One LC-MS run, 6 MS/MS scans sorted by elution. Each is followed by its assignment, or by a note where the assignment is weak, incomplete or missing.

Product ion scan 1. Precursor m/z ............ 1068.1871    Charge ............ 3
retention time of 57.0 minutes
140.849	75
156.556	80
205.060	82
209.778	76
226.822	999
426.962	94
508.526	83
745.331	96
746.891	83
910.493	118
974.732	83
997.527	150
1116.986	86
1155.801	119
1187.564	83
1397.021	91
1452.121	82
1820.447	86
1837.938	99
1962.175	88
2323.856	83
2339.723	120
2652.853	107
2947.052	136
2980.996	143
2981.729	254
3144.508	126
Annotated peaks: -
Best hit: none found

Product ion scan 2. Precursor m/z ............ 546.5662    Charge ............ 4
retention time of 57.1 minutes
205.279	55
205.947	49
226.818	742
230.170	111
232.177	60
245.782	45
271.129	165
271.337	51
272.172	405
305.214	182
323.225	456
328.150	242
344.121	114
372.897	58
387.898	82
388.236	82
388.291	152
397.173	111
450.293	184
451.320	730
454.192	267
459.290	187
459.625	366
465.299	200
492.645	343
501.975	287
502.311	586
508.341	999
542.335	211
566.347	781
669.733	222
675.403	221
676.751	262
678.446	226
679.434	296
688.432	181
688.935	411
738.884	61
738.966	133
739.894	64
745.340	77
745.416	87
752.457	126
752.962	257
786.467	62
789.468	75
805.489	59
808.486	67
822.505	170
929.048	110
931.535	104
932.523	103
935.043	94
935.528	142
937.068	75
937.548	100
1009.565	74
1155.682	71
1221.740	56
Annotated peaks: -
Best hit: unknown

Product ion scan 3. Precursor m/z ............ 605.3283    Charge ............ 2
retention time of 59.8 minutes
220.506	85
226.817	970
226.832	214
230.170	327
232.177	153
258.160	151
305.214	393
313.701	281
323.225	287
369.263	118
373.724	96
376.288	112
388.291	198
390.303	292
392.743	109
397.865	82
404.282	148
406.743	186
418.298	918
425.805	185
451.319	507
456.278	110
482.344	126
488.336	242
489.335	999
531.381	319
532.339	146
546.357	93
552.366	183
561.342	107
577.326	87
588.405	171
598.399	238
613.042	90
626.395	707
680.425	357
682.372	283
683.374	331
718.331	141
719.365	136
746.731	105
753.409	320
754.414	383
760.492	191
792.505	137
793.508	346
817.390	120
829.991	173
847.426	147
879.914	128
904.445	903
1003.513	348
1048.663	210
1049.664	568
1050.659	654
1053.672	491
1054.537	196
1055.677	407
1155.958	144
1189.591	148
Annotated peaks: -
Best hit: unidentified

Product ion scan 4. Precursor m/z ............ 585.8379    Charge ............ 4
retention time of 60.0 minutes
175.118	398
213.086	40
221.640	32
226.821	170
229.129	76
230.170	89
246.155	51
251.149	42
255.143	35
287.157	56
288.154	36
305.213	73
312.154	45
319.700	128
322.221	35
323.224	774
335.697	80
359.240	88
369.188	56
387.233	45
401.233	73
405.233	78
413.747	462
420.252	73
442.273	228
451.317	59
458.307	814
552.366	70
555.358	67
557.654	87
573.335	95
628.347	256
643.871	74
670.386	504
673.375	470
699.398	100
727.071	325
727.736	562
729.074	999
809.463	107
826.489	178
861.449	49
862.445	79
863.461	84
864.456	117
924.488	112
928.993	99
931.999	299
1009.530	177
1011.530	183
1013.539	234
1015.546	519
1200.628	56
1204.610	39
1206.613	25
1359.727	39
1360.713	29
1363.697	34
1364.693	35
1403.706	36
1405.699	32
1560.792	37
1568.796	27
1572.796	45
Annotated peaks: -
Best hit: unassigned

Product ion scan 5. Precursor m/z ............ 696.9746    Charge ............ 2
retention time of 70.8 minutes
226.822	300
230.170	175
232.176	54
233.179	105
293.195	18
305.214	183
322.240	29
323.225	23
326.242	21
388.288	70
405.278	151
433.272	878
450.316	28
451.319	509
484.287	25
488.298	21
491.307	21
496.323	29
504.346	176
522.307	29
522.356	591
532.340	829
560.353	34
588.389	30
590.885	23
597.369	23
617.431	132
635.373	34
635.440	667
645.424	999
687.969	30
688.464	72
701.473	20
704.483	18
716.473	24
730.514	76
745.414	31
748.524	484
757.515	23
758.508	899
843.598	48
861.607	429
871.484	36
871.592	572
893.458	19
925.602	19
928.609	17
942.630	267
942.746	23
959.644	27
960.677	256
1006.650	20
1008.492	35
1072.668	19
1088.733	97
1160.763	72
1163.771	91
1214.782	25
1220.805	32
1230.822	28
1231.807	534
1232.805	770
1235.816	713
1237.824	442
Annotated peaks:
451.32 → y_1+ +K(tmtpro)
522.36 → y_2+ +A
635.44 → y_3+ +L
748.52 → y_4+ +I
861.61 → y_5+ +I
960.68 → y_6+ +V
433.27 → b_1+ +(tmtpro)-Q
532.34 → b_2+ +V
645.42 → b_3+ +I
758.51 → b_4+ +I
871.59 → b_5+ +L
942.63 → b_6+ +A
730.51 → y_4-H2O+
925.60 → b_6-NH3+
405.28 → a_1+
504.35 → a_2+
617.43 → a_3+
843.60 → a_5+
687.97 → p-H2O++
688.46 → p-NH3++
326.24 → int. VII
305.21 → intact tag
Best hit: (tmtpro)-QVIILAK(tmtpro)
P(correct): 95%

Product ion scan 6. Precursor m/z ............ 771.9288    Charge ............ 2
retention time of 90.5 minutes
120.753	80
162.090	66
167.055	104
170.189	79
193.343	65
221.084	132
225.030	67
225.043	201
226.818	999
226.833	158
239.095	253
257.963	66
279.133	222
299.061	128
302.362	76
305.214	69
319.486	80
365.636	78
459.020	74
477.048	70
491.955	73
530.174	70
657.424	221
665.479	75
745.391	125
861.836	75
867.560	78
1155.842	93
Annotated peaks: -
Best hit: not identified

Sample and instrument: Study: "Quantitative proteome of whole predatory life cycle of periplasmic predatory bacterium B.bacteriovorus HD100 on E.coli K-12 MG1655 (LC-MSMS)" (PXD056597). The sample material stems from Bdellovibrio bacteriovorus HD100. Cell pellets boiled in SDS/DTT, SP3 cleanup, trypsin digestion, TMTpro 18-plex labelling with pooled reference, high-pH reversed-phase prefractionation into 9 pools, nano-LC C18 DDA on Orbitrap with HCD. Peptides were produced with trypsin as the protease. The measurements were made on Orbitrap Fusion Lumos.